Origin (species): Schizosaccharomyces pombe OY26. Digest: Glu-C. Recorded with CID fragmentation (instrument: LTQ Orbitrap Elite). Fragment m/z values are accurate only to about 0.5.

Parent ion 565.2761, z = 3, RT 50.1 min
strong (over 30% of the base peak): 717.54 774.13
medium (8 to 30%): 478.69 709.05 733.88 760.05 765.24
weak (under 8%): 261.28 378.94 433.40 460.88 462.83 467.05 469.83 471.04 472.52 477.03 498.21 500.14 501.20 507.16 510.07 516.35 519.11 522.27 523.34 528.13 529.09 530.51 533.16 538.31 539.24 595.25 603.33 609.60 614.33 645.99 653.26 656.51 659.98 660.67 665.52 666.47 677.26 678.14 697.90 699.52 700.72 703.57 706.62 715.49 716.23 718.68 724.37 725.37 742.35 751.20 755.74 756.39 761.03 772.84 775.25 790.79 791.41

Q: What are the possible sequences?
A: LDGRQEGPVQHSEIE
Reliability: 0.99

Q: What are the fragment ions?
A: {"261.28": "y2", "469.83": "y8 2+", "478.69": "b13 3+", "699.52": "b6", "717.54": "b13 2+", "742.35": "y6", "756.39": "b7", "765.24": "b14-H2O 2+", "774.13": "b14 2+"}

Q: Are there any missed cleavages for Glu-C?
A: Total missed: 2 (after E6 and E13).

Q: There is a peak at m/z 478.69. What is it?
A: Peak at m/z 478.69, assigned b13 3+: the first 13 residues (LDGRQEGPVQHSE), charge 3+.

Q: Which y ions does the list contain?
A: y2, y6 and y8.